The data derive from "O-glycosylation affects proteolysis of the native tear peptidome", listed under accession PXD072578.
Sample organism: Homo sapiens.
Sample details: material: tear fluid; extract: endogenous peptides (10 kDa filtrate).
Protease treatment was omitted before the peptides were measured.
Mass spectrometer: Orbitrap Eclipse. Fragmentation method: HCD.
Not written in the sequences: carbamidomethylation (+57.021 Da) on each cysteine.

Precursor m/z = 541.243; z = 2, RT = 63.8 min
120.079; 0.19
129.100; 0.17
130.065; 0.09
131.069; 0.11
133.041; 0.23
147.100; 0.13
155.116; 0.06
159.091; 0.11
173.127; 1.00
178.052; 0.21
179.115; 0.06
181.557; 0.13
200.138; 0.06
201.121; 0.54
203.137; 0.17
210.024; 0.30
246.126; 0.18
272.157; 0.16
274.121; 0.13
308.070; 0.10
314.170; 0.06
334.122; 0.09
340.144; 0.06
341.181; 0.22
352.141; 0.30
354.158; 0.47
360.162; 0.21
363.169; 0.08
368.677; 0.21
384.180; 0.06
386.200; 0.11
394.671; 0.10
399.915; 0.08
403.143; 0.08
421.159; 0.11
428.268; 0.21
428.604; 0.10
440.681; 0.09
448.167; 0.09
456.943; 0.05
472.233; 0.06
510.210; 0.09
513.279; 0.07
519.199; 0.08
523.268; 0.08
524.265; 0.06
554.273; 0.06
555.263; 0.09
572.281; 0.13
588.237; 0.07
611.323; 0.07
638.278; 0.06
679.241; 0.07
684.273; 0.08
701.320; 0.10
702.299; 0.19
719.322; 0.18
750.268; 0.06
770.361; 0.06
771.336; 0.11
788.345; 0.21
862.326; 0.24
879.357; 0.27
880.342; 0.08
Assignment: SLANWM[Oxidation]CLA
Confidence in the match: high, 99%
Backbone bonds with an ion: 6 of 8
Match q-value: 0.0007
Protein's organism: Homo sapiens
Neutral mass: 1080.471 Da
Order not shown by the fragments: S1-L2, L8-A9
Peak assignments: y2 203.14, y3 363.17, y4 510.21, b2 201.12, b3 272.16, b4 386.20, b5 572.28, b6 719.32, b7 879.36, b5-H2O 554.27, b5-NH3 555.26, b6-H2O 701.32, b6-NH3 702.30, b7-NH3 862.33, a2 173.13, int. M[Oxidation]CL 421.16, int. NWM[Oxidation] 448.17, int. ANWM[Oxidation] 519.20, imm. C(cam) 133.04, imm. W 159.09